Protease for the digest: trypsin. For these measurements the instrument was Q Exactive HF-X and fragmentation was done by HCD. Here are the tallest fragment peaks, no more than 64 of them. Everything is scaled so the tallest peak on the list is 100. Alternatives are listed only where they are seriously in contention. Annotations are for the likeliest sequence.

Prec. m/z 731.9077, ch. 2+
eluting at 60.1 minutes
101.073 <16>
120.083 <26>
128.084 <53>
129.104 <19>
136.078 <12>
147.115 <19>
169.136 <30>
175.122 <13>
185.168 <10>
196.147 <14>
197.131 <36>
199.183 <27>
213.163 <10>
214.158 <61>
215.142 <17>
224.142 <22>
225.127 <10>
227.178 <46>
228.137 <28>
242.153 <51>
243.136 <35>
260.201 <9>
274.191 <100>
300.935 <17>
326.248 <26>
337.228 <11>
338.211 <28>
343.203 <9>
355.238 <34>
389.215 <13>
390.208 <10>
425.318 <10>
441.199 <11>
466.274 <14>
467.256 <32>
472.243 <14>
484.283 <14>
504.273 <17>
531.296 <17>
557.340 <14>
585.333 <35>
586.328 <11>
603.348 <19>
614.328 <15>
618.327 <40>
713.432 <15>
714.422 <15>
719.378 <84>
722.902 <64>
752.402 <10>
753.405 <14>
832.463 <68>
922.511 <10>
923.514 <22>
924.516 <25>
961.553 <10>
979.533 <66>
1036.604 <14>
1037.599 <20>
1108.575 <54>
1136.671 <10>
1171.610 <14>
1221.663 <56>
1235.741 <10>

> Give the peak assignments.
175.122 = y1+ +R; 274.191 = y2+ +V; 389.215 = y3+ +D; 531.296 = y5+ +AA; 618.327 = y6+ +S; 719.378 = y7+ +T; 832.463 = y8+ +L; 979.533 = y9+ +F; 1108.575 = y10+ +E; 1221.663 = y11+ +L; 242.153 = b2+ +QL; 355.238 = b3+ +L; 484.283 = b4+ +E; 224.142 = b2-H2O+; 225.127 = b2-NH3+; 337.228 = b3-H2O+; 338.211 = b3-NH3+; 466.274 = b4-H2O+; 467.256 = b4-NH3+; 614.328 = b5-NH3+; 1171.610 = b11-H2O+; 101.073 = a1+; 214.158 = a2+; 722.902 = precursor-H2O++; 197.131 = int(LT-H2O); 215.142 = int(LT); 243.136 = int(LE); 390.208 = int(LEF); 120.083 = imm(F)

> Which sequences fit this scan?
{"QLLEFLTSAADVR": "99%"}
Probable second peptide in the scan: ILVVIGIGGSYLGAK (2+, m/z 730.46): 147.115 = y1+; 227.178 = b2+; 326.248 = b3+; 425.318 = b4+; 752.402 = y8+; 922.511 = y10+